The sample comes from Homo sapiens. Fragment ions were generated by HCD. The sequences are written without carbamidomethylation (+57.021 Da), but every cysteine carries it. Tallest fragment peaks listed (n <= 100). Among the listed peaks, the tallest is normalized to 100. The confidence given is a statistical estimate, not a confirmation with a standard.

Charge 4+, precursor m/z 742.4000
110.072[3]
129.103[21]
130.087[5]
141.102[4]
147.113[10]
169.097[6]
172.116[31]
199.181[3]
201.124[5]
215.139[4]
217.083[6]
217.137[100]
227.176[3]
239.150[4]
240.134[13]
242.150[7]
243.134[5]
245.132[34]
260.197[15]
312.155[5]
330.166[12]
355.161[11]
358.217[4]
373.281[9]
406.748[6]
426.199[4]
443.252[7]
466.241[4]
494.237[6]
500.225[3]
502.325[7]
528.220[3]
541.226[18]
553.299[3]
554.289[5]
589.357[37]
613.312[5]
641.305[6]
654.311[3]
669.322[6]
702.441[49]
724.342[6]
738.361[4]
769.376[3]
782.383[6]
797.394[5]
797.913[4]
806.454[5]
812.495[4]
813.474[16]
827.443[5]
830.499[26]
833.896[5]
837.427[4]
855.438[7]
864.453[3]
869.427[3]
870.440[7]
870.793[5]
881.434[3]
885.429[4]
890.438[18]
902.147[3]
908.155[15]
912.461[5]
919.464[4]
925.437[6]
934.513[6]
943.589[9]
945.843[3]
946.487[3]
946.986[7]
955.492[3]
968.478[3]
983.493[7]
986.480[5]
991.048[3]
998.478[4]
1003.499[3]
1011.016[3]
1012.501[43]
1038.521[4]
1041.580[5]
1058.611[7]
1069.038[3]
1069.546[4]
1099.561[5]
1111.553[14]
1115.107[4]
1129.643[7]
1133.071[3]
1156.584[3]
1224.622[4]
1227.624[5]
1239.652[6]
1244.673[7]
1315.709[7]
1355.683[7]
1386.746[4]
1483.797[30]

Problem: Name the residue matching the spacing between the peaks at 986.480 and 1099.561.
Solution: A residue mass of 113.084, that of leucine or isoleucine (L/I), matches the observed gap of 113.081.

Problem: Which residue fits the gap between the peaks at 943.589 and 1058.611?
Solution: The peaks are 115.022 apart, matching aspartate (D) with residue mass 115.027.

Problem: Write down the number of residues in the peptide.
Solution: 28 amino acid residues.

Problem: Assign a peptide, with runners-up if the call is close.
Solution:
#1 MIIEGGHFTLGAQKPAADADLQLSEILK, 99%

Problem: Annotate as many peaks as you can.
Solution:
110.072,imm(H)
129.103,y1-H2O
130.087,y1-NH3
141.102,internal PA-CO
147.113,y1
169.097,internal PA
199.181,internal II-CO
201.124,internal LS
215.139,internal TL
217.083,internal SE
217.137,a2
227.176,internal II
240.134,internal PAA
242.150,internal LQ
243.134,internal IE
245.132,b2
260.197,y2
312.155,internal LSE-H2O
330.166,internal LSE
355.161,internal PAAD
358.217,b3
373.281,y3
406.748,y7-H2O(2+)
426.199,internal PAADA
443.252,internal LSEI
502.325,y4
541.226,internal PAADAD
589.357,y5
613.312,b18(3+)
702.441,y6
738.361,b7
806.454,y15(2+)
812.495,y7-H2O
813.474,y7-NH3
827.443,y24(3+)
830.499,y7
885.429,b8
908.155,y26(3+)
919.464,b18(2+)
934.513,y18(2+)
943.589,y8
945.843,y27(3+)
968.478,b9-H2O
986.480,b9
991.048,y19(2+)
1003.499,b20-H2O(2+)
1012.501,b20(2+)
1041.580,y20(2+)
1058.611,y9
1069.038,b21(2+)
1069.546,b21(2+) 13C
1099.561,b10
1115.107,y21(2+)
1129.643,y10
1133.071,b22(2+)
1156.584,b11
1224.622,b24-NH3(2+)
1227.624,b12
1244.673,y11
1315.709,y12
1355.683,b13
1386.746,y13
1483.797,p(2+)

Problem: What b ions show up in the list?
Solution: b2, b3, b7, b8, b9, b10, b11, b12, b13, b18, b20, b21 and b22.

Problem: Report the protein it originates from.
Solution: Chromodomain-helicase-DNA-binding protein 1-like (CHD1L, Q86WJ1), residues 492 to 519.

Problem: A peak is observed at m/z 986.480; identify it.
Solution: The peak at m/z 986.480 is b9: the first 9 residues (MIIEGGHFT), charge 1+.